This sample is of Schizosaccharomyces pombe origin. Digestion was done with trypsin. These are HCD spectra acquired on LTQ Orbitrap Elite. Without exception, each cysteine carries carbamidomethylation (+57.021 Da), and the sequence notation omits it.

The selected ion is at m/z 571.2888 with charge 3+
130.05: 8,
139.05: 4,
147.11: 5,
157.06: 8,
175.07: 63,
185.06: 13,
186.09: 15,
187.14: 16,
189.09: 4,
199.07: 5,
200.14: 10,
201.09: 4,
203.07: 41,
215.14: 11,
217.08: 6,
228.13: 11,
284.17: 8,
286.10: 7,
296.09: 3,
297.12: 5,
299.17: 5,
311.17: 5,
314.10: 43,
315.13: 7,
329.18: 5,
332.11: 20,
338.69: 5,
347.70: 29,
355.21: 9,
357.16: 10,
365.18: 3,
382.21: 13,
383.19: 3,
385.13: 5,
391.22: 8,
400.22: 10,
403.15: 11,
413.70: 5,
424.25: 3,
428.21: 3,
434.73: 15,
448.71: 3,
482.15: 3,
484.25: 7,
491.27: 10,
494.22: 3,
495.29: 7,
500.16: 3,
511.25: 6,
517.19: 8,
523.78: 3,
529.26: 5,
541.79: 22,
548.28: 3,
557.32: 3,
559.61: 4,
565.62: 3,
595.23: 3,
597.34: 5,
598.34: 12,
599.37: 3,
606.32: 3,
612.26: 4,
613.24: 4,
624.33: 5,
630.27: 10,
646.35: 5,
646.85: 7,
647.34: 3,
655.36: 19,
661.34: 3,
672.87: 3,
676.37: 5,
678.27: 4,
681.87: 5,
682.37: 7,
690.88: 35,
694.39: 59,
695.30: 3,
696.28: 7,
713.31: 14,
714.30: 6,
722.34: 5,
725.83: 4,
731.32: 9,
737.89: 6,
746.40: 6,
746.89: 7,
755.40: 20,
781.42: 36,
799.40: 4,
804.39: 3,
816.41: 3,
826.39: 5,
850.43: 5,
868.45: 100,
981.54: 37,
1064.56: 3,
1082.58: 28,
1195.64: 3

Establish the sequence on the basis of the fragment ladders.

Precursor m/z = 571.2888, charge = 3+, neutral mass = 1710.845 Da.

y ladder, starting at 19.018 for water plus a proton, read from the C-terminus:
y1 147.11: +128.09 = K
y2 284.17: +137.06 = H
y3 355.21: +71.04 = A
y4 484.25: +129.04 = E
y5 597.34: +113.09 = L/I
y6 694.39: +97.05 = P
y7 781.42: +87.03 = S
y8 868.45: +87.03 = S
y9 981.54: +113.09 = L/I
y10 1082.58: +101.04 = T
Beyond the last y ion, up to the whole peptide (MH+): 629.27 = an unassigned stretch

The b series goes from the N-terminus, and its starting value is a proton (1.007):
b2 203.07: +202.06 = a gap that may be A + M, or D + S (this step gives no order)
b3 332.11: +129.04 = E
b4 403.15: +71.04 = A
b5 517.19: +114.04 = N
b6 630.27: +113.08 = L/I
b7 731.32: +101.05 = T

Together the steps give [gap 202.06]EANLTLSSPLEAHK, with each open stretch written as its mass. L stands for leucine or isoleucine, which have the same mass.

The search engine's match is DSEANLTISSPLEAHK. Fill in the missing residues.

202.06 Da is DS, whose residues add up to 202.059.
The peptide's calculated mass is 1710.842 Da.

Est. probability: 99%
Annotation: 147.11 [y1]; 175.07 [a2]; 185.06 [b2-H2O]; 186.09 [internal AN]; 187.14 [internal LT-CO]; 189.09 [internal SE-CO]; 199.07 [internal SE-H2O]; 200.14 [internal NL-CO]; 201.09 [internal EA]; 203.07 [b2]; 215.14 [internal LT]; 217.08 [internal SE]; 228.13 [internal NL]; 284.17 [y2]; 297.12 [internal EAN-H2O]; 299.17 [y5++]; 311.17 [internal NLT-H2O]; 314.10 [b3-H2O]; 315.13 [internal EAN]; 329.18 [internal NLT]; 332.11 [b3]; 338.69 [y6-H2O++]; 347.70 [y6++]; 355.21 [y3]; 382.21 [y7-H2O++]; 385.13 [b4-H2O]; 391.22 [y7++]; 400.22 [internal ANLT]; 403.15 [b4]; 428.21 [internal EANL]; 434.73 [y8++]; 484.25 [y4]; 491.27 [y9++]; 500.16 [b5-NH3]; 517.19 [b5]; 541.79 [y10++]; 548.28 [internal PLEAH]; 565.62 [precursor-NH3+++]; 597.34 [y5]; 598.34 [y11++]; 612.26 [b6-H2O]; 613.24 [b6-NH3]; 630.27 [b6]; 646.35 [y12-H2O++]; 646.85 [y12-NH3++]; 655.36 [y12++]; 676.37 [y6-H2O]; 681.87 [y13-H2O++]; 682.37 [y13-H2O++ 13C]; 690.88 [y13++]; 694.39 [y6]; 713.31 [b7-H2O]; 731.32 [b7]; 746.40 [y14-H2O++]; 746.89 [y14-NH3++]; 755.40 [y14++]; 781.42 [y7]; 826.39 [b8-H2O]; 850.43 [y8-H2O]; 868.45 [y8]; 981.54 [y9]; 1082.58 [y10]